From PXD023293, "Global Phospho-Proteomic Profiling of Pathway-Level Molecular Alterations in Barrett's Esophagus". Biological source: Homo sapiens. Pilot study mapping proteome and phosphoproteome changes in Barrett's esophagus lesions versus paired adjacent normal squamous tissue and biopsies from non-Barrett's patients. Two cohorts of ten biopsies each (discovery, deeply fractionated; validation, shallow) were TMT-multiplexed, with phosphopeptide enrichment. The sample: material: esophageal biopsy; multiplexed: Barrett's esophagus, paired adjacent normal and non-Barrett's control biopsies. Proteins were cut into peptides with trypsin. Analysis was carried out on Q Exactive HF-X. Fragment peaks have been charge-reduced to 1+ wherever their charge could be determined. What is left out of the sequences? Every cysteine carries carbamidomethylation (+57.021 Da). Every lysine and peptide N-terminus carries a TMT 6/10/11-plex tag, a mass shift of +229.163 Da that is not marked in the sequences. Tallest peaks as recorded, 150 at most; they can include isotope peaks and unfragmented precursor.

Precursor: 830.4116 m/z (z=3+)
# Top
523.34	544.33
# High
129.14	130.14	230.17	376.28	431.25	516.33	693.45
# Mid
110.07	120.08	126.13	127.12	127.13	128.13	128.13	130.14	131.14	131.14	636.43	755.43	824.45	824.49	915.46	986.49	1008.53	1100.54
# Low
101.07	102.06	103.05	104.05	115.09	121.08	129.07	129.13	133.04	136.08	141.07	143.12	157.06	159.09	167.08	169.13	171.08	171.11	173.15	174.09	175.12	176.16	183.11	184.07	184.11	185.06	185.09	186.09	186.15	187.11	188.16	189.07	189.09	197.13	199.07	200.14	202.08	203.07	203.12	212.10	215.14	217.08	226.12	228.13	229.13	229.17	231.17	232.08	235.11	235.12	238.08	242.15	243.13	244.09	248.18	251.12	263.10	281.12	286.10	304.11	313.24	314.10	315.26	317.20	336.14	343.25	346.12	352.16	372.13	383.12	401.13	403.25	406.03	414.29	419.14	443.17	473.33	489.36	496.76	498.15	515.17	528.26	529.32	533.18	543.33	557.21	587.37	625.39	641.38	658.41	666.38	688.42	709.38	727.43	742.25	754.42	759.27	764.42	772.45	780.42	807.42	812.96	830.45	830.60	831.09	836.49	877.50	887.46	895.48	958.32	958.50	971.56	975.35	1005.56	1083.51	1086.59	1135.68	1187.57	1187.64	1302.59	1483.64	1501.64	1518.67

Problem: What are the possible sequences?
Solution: SNLPNCANSDTDFMGLFK, very strong

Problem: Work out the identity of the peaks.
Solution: 376.28 is y1; 523.34 is y2; 636.43 is y3; 693.45 is y4; 824.49 is y5; 971.56 is y6; 1086.59 is y7; 1187.64 is y8; 317.20 is b1; 431.25 is b2; 544.33 is b3; 641.38 is b4; 755.43 is b5; 915.46 is b6; 986.49 is b7; 1100.54 is b8; 1187.57 is b9; 1302.59 is b10; 1518.67 is b12; 1083.51 is b8-NH3; 1501.64 is b12-NH3; 403.25 is a2; 516.33 is a3; 727.43 is a5; 887.46 is a6; 958.50 is a7; 143.12 is internal-GL-CO; 171.11 is internal-GL; 174.09 is internal-NS-CO; 184.07 is internal-NS-H2O; 184.11 is internal-PN-CO; 185.06 is internal-SD-H2O; 186.09 is internal-AN; 189.07 is internal-MG; 189.09 is internal-DT-CO; 199.07 is internal-DT-H2O; 200.14 is internal-NL-CO; 202.08 is internal-NS; 203.07 is internal-SD; 212.10 is internal-PN; 217.08 is internal-DT; 228.13 is internal-NL; 232.08 is internal-CA; 286.10 is internal-SDT-H2O; 304.11 is internal-SDT; 336.14 is internal-FMG; 346.12 is internal-NCA; 372.13 is internal-PNC; 419.14 is internal-SDTD; 443.17 is internal-PNCA; 557.21 is internal-PNCAN; 104.05 is imm(M); 120.08 is imm(F); 133.04 is imm(C(cam)); 230.17 is cleaved tag; 126.13 is reporter ion; 127.12 is reporter ion; 127.13 is reporter ion; 128.13 is reporter ion; 128.13 is reporter ion; 129.13 is reporter ion; 129.14 is reporter ion; 130.14 is reporter ion; 130.14 is reporter ion; 131.14 is reporter ion; 131.14 is reporter ion; 121.08 is imm(F) M+1; 231.17 is cleaved tag M+1

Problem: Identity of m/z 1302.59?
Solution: The peak at m/z 1302.59 is assigned to b10, which represents the first 10 residues (SNLPNCANSD), charge 1+.